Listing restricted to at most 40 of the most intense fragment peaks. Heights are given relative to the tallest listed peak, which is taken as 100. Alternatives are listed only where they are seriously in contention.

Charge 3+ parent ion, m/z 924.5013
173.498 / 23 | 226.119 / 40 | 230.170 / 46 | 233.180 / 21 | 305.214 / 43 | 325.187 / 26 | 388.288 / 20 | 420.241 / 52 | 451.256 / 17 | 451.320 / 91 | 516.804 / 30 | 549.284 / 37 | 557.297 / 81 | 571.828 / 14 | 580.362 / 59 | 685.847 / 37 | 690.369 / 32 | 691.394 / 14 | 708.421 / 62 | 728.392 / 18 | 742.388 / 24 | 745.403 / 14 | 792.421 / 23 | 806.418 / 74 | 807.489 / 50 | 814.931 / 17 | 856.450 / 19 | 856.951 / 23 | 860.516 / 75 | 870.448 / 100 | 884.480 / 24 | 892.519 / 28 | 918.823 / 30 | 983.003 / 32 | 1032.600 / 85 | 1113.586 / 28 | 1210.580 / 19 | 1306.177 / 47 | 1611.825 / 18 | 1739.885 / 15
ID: (tmtpro)-DEPVRPDQELQQPQVQEK(tmtpro) (firm, 99%)
Modified residues: a TMTpro tag on the N-terminus and a TMTpro tag on K18; Molecular formula: C107[13C]14H197N29[15N]4O40; Calculated mass: 2770.4747 Da; Precursor error: +2.7 ppm; Bonds covered: 13 of 17; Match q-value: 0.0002; Source protein: TP53-binding protein 1 (Tp53bp1, F1M842); Position in protein: 841-858; Protein's organism: Rattus norvegicus; Precursor neutral mass: 2770.482 Da
Peak annotations:
- int QP, 226.12
- tag ion, 305.21
- int PQV, 325.19
- b1, 420.24
- b5^2, 451.26
- y1, 451.32
- y6^2, 516.80
- b2, 549.28
- b7^2, 557.30
- y7-H2O^2, 571.83
- y2, 580.36
- b9^2, 685.85
- y3-NH3, 691.39
- y3, 708.42
- b10^2, 742.39
- b4, 745.40
- b11^2, 806.42
- y4, 807.49
- b12^2, 870.45
- b5-NH3, 884.48
- precursor-NH3^3, 918.82
- b14^2, 983.00
- y6, 1032.60
- b7, 1113.59
- b11, 1611.83
- b12, 1739.89

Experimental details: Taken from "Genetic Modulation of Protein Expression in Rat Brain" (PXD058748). Organism: Rattus norvegicus. The sample: material: whole brain. The sample was digested using trypsin. How were the spectra acquired? On Orbitrap Fusion, using HCD.